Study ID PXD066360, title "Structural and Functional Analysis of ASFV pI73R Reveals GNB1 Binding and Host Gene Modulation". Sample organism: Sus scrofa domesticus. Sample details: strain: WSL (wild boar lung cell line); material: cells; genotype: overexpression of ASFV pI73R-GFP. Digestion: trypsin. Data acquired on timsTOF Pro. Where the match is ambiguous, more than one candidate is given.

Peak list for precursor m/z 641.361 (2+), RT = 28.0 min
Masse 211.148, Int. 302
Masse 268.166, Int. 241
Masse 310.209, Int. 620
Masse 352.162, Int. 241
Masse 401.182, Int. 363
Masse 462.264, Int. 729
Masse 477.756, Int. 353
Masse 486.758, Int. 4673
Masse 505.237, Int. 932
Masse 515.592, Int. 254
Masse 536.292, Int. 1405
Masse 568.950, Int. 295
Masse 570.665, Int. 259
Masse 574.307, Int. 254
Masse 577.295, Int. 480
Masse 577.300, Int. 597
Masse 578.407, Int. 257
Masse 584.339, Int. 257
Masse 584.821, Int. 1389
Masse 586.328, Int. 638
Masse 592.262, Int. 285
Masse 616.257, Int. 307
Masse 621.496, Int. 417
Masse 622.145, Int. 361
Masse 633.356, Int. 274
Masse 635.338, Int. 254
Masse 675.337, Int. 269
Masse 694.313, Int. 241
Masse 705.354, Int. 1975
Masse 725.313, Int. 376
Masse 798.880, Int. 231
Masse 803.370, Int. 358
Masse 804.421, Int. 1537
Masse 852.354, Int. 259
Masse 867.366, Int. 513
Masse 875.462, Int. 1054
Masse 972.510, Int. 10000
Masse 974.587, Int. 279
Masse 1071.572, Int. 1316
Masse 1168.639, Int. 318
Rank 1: LPVPAVQDTVSR (0.99)
PTMs: none
Molecular formula: C56H96N16O18
Matched intensity: 75%
Cleavages seen: 8 of 11
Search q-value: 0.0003
Protein: carnitine O-palmitoyltransferase (CPT1A, A0A0B8RVZ5)
Protein positions: 174-185
Protein's organism: Sus scrofa
Measured neutral mass: 1280.707 Da
Residues the ladder does not order: T9-R12
Fragment ions: 972.510 = y9, 486.758 = y9^2, 705.354 = y6, 804.421 = y7, 536.292 = y10^2, 584.821 = y11^2, 1071.572 = y10, 875.462 = y8, 462.264 = y4, 310.209 = b3, 577.295 = y5, 477.756 = y9-H2O^2, 1168.639 = y11, 211.148 = b2, 268.166 = internal VPA